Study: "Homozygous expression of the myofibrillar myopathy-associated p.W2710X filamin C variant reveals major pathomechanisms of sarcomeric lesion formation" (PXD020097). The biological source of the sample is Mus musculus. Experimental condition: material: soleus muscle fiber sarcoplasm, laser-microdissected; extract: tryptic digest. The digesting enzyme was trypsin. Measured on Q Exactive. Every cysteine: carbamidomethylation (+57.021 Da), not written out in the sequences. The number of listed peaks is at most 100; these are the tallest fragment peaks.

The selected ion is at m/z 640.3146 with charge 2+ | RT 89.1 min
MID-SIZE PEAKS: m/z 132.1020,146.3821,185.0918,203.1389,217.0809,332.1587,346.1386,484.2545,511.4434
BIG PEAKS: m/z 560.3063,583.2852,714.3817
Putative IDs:
* DTFTTPGPPYAL (confidence 0.90)
Formula: C60H86N12O19
Theoretical neutral mass: 1278.6132 Da
Precursor mass error: +1.1 ppm
Matched intensity: 81%
Organism: Mus musculus
Measured neutral mass: 1278.615 Da
Peptide ends: one end was not made by the enzyme
Order taken from the database: D1-T2, F3-T5, P6-G7, P8-Y10
Fragment ions:
y1 132.1020
y2 203.1389
b2 217.0809
int. PYA 332.1587
b3-18 346.1386
y5 560.3063
int. PGPPYA 583.2852
y7 714.3817